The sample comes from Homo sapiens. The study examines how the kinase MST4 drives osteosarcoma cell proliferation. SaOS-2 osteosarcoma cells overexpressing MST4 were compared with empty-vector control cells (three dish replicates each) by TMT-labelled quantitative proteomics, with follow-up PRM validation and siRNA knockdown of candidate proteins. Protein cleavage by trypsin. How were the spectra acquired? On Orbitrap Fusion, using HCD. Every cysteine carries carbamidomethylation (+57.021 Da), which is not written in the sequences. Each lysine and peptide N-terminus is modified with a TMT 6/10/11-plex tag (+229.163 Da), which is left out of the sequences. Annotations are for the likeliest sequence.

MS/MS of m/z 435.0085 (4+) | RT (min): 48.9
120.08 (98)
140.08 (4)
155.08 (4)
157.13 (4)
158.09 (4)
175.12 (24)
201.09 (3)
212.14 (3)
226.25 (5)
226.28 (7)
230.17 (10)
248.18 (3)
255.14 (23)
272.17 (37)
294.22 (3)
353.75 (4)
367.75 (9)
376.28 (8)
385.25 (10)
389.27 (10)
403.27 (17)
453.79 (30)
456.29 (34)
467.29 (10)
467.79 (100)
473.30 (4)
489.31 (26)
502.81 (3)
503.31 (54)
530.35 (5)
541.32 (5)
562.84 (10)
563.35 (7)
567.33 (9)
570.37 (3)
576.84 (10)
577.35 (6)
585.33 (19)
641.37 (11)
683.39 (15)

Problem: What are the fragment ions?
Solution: 175.12 is y(1), 272.17 is y(2), 385.25 is y(3), 456.29 is y(4), 585.33 is y(5), 294.22 is b(1)^2+, 367.75 is b(2)^2+, 403.27 is b(3)^2+, 467.79 is b(4)^2+, 503.31 is b(5)^2+, 576.84 is b(6)^2+, 641.37 is b(7)^2+, 158.09 is y(1)-NH3, 255.14 is y(2)-NH3, 567.33 is y(5)-H2O, 201.09 is internal AE, 120.08 is imm(F), 230.17 is whole tag

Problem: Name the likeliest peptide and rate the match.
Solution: KFAEAFEAIPR
P(correct): 0.99
Alternatives: none

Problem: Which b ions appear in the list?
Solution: b1, b2, b3, b4, b5, b6 and b7.

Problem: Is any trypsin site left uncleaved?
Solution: 1 altogether: after K1.